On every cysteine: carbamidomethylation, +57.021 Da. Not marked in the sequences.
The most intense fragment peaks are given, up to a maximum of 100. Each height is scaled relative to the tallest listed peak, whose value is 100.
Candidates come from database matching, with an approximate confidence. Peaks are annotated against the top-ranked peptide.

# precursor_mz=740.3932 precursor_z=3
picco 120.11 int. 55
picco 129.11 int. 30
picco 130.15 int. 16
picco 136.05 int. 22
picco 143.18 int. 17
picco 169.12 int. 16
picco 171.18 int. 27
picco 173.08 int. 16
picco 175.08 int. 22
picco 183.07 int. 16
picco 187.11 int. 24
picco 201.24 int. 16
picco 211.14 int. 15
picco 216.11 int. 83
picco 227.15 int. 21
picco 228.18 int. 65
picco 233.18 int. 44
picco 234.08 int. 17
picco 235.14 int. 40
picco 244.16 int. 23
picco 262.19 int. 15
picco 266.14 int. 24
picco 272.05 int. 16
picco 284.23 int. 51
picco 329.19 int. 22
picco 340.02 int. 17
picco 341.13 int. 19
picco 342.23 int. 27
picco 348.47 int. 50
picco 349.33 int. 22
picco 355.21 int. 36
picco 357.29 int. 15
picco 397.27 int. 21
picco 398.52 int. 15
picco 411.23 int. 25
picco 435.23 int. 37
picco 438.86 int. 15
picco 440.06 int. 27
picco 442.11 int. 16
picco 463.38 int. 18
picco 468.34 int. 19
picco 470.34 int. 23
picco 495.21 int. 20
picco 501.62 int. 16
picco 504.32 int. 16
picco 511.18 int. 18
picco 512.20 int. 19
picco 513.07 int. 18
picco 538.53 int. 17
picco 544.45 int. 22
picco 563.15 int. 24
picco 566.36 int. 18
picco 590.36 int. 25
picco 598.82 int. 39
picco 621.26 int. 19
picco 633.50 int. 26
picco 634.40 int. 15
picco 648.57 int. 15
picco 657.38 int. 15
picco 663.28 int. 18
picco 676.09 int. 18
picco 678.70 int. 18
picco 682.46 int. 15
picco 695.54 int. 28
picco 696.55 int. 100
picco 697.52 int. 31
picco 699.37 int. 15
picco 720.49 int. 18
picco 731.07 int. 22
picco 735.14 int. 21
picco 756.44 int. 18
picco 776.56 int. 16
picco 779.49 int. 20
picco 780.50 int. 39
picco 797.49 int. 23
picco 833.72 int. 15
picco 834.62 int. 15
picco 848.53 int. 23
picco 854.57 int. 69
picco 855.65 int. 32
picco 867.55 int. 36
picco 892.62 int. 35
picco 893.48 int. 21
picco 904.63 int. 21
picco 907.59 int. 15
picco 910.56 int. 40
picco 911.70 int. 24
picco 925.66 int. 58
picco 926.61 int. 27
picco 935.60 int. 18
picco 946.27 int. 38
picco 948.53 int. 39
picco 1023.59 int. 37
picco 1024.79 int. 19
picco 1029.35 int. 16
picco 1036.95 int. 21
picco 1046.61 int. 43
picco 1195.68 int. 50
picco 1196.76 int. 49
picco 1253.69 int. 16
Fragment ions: 284.23 is y2, 355.21 is y3, 468.34 is y4, 696.55 is y6, 797.49 is y7, 854.57 is y8, 925.66 is y9, 463.38 is y9 2+, 946.27 is y18 2+, 216.11 is b2, 329.19 is b3, 910.56 is b8, 1023.59 is b9, 1195.68 is b11, 129.11 is y1-H2O, 779.49 is y7-H2O, 780.50 is y7-NH3, 907.59 is y9-H2O, 867.55 is b17-H2O 2+, 136.05 is imm. Y, 697.52 is y6 13C, 855.65 is y8 13C, 911.70 is b8 13C, 926.61 is y9 13C, 1024.79 is b9 13C
Peptide call: TNIPHIYAIGDVAGTPMLAHK
Probability correct: 99%
Lower-ranked matches: none in contention
Chemical formula: C100H159N27O28S | Precursor mass error: +0.4 ppm | Matched intensity: 35% | Backbone bonds with an ion: 12 of 20 | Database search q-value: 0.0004 | Source protein: Dihydrolipoyl dehydrogenase (lpdA, P57303) | Location: 303-323 | Observed mass: 2218.158 Da

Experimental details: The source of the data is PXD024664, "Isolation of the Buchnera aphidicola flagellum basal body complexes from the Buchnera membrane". organism=Buchnera aphidicola str. APS (Acyrthosiphon pisum). Digest: trypsin. Run on Orbitrap Fusion. Fragments were measured at unit resolution, so match them within 0.5 m/z.